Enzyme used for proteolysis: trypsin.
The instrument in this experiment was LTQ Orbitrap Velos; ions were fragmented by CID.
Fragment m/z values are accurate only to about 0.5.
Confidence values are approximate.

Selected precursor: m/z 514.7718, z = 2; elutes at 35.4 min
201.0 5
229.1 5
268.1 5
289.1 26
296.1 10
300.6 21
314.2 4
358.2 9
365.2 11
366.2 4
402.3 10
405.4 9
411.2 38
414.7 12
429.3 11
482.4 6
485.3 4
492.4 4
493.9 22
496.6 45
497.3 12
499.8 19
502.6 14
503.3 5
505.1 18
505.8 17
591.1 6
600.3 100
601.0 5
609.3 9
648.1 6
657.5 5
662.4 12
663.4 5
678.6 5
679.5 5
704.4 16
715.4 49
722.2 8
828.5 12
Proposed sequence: EAIDPTLGGR
How sure: 0.99
Elemental formula: C43H73N13O16 | Calculated monoisotopic mass: 1027.5298 Da | Mass error: -0.8 ppm | Matched intensity: 58% | Cleavages seen: 6 of 9 | Neutral mass: 1027.529 Da | Stretches of unproven order: E1-A2, G8-R10
What each peak is: b2 (201.0); y3 (289.1); b3-H2O (296.1); y6++ (300.6); b3 (314.2); y7++ (358.2); y4 (402.3); b4-H2O (411.2); y8++ (414.7); b4 (429.3); y5-H2O (485.3); y5 (503.3); parent-H2O++ (505.8); y6 (600.3); b6-H2O (609.3); y7 (715.4); y8 (828.5)